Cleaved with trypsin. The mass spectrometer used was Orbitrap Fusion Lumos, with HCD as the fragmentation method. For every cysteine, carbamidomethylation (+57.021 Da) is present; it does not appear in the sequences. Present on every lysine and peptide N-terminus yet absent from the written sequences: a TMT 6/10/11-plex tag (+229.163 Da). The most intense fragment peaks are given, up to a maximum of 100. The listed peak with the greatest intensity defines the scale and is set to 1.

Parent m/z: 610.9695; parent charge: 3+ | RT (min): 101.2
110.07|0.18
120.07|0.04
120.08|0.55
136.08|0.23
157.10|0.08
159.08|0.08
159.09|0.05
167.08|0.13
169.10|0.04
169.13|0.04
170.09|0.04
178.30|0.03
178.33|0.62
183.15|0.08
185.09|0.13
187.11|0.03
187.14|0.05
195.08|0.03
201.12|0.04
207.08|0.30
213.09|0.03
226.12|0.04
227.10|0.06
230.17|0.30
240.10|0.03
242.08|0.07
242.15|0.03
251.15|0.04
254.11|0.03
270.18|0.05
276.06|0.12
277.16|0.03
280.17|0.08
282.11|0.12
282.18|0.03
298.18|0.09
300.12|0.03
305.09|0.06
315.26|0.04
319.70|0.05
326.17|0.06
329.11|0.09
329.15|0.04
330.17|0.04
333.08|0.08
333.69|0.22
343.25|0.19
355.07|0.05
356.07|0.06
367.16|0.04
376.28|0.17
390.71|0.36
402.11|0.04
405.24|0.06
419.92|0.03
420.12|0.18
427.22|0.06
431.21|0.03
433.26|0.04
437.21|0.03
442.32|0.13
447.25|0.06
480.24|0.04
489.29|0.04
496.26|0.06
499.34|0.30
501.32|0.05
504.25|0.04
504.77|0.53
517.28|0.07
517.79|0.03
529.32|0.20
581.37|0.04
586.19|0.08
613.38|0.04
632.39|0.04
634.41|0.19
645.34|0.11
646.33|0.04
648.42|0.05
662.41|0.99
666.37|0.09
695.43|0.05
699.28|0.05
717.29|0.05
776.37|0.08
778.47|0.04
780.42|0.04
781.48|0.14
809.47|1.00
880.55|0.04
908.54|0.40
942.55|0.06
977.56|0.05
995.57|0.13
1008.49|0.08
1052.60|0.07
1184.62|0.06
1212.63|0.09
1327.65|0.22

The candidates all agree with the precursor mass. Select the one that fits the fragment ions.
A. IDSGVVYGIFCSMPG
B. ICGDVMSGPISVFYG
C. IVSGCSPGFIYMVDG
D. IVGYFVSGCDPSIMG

The answer is IVGYFVSGCDPSIMG, option D.

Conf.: confident
Fragment annotation:
120.08 → immonium F
136.08 → immonium Y
157.10 → int(VG)
167.08 → int(PS-H2O)
169.10 → int(VS-H2O)
185.09 → int(PS)
187.11 → int(VS)
201.12 → int(SI)
207.08 → y2
213.09 → int(DP)
230.17 → intact tag
276.06 → int(CD)
280.17 → int(PSI-H2O)
282.11 → int(DPS-H2O)
298.18 → int(PSI)
300.12 → int(DPS)
305.09 → int(SGC)
315.26 → a1
333.08 → int(GCD)
343.25 → b1
420.12 → int(SGCD)
442.32 → b2
499.34 → b3
504.25 → y5
634.41 → a4
662.41 → b4
781.48 → a5
809.47 → b5
880.55 → a6
908.54 → b6
977.56 → b7-H2O
995.57 → b7
1052.60 → b8
1212.63 → b9
1327.65 → b10